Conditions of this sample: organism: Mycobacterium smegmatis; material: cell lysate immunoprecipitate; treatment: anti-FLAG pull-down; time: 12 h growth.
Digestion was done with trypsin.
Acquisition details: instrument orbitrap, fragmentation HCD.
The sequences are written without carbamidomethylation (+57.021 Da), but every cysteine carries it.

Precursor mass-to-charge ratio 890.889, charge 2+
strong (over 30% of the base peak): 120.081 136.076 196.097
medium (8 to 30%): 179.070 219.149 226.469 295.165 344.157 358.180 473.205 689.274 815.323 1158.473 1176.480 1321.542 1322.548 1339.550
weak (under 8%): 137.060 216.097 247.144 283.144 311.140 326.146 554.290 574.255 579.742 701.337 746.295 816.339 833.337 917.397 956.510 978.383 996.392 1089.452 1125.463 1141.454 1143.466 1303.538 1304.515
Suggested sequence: NTQPIM(ox)DTDGSYFIY, 0.99
Mods: oxidation on M6
Molecular formula: C79H113N17O28S
Theoretical neutral mass: 1779.7662 Da
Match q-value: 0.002
Stretches of unproven order: N1-T2, P4-I5, D7-T8, D9-G10, I14-Y15
Annotated peaks:
immonium F 120.081
immonium Y 136.076
b2+ 216.097
internal YF-CO 283.144
y2+ 295.165
internal YF 311.140
b3-H2O+ 326.146
b3+ 344.157
internal PIM(ox) 358.180
internal PIM(ox)D 473.205
b5+ 554.290
internal PIM(ox)DT 574.255
b6+ 701.337
b8+ 917.397
b10+ 1089.452
b11-H2O+ 1158.473
b11+ 1176.480
b12-H2O+ 1321.542
y11-H2O+ 1322.548
b12+ 1339.550